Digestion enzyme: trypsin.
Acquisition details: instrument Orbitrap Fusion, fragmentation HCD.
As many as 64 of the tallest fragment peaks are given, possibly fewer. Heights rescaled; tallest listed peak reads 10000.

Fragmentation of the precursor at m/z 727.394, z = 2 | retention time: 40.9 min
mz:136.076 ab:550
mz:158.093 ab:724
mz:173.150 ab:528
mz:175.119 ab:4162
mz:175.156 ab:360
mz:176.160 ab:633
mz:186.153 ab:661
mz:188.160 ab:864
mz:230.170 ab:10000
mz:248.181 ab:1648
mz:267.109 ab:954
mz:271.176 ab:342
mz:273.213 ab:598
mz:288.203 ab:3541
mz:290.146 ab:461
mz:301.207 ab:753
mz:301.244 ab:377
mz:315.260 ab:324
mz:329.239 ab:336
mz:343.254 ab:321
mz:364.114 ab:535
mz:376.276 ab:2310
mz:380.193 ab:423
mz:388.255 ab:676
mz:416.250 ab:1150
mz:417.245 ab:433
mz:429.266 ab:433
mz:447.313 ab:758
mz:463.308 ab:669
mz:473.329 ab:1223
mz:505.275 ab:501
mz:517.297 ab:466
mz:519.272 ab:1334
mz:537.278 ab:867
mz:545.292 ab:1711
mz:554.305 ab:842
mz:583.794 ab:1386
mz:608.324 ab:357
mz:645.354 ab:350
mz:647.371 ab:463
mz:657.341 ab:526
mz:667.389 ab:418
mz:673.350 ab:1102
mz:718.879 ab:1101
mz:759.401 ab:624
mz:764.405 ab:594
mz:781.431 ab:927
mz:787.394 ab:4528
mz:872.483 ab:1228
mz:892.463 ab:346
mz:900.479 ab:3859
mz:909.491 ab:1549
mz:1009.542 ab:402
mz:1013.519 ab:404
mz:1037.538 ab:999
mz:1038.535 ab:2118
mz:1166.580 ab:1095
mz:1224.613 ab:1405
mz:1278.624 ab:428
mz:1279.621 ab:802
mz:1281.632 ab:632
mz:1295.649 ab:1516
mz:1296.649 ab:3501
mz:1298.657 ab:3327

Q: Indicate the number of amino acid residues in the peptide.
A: The peptide is 9 residues long.

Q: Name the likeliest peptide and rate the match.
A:
* [TMT6plex]-WEQNIHELR (confident, 99%)

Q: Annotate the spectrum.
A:
* 158.093 = y1-NH3
* 175.119 = y1
* 230.170 = cleaved tag
* 267.109 = internal HE
* 271.176 = y2-NH3
* 288.203 = y2
* 380.193 = internal IHE
* 388.255 = a1
* 416.250 = b1
* 417.245 = y3
* 517.297 = a2
* 519.272 = b6++
* 537.278 = y4-NH3
* 545.292 = b2
* 554.305 = y4
* 583.794 = b7++
* 645.354 = a3
* 667.389 = y5
* 673.350 = b3
* 718.879 = prec-NH3++
* 759.401 = a4
* 764.405 = y6-NH3
* 781.431 = y6
* 787.394 = b4
* 872.483 = a5
* 892.463 = y7-NH3
* 900.479 = b5
* 909.491 = y7
* 1009.542 = a6
* 1037.538 = b6
* 1038.535 = y8
* 1166.580 = b7

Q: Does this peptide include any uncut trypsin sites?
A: None present.

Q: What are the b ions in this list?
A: b1, b2, b3, b4, b5, b6 and b7.

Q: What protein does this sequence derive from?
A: Ubiquinone biosynthesis protein COQ4 homolog, mitochondrial (Coq4, Q9VVG6), residues 249 to 257; number of other genes with the same peptide: 1.

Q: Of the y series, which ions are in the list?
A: y1, y2, y3, y4, y5, y6, y7 and y8.